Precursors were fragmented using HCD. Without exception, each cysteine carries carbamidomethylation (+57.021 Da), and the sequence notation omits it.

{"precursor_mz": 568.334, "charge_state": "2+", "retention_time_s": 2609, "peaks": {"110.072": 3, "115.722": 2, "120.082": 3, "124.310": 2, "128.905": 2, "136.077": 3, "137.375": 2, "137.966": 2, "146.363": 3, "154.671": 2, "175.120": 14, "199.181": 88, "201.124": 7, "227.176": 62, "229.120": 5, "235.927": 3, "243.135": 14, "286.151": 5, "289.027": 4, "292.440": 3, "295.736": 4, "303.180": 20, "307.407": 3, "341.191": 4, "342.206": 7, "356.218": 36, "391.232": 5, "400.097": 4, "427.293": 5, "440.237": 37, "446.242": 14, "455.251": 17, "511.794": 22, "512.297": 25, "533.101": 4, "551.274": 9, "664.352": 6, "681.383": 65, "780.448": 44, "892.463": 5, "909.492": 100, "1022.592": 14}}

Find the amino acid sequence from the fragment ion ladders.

Neutral precursor mass: 1134.653 Da, from m/z 568.334 at charge 2+.

In the y series, reading runs from the C-terminus and begins at water plus a proton (19.018):
y1 175.120: +156.102 = R
y2 303.180: +128.060 = Q
y3 440.237: +137.057 = H
y5 681.383: +241.146 = a mass that would fit L/I + Q
y6 780.448: +99.065 = V
y7 909.492: +129.044 = a gap consistent with E
From: last y ion; to: whole peptide (MH+); difference: 226.17 = a gap consistent with L/I + L/I

b series, N-terminal end first, starting from the mass of a proton (1.007):
b2 227.176: +226.169 = a gap consistent with L/I + L/I
b3 356.218: +129.042 = a gap consistent with E

Putting the steps together: <gap 226.169><gap 129.042>V<gap 241.146>HQR. This is not a full sequence.

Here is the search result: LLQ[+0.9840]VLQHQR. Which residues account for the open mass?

The gap of 226.169 is LL, calculated 226.168.
The gap of 129.042 is Q[+0.9840], calculated 129.043.
The gap of 241.146 is LQ, calculated 241.143.
The whole peptide comes to 1134.651 Da, against 1134.653 measured.

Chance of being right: 99%
Labelled peaks: immonium H = 110.072, y1 = 175.120, a2 = 199.181, internal-Q[+0.9840]V-CO = 201.124, b2 = 227.176, internal-Q[+0.9840]V = 229.120, internal-LQ[+0.9840] = 243.135, y2-NH3 = 286.151, y2 = 303.180, y5++ = 341.191, internal-LQ[+0.9840]V = 342.206, b3 = 356.218, y3 = 440.237, y7++ = 455.251, y8++ = 511.794, y8++ iso1 = 512.297, y4-NH3 = 551.274, y5-NH3 = 664.352, y5 = 681.383, y6 = 780.448, y7-NH3 = 892.463, y7 = 909.492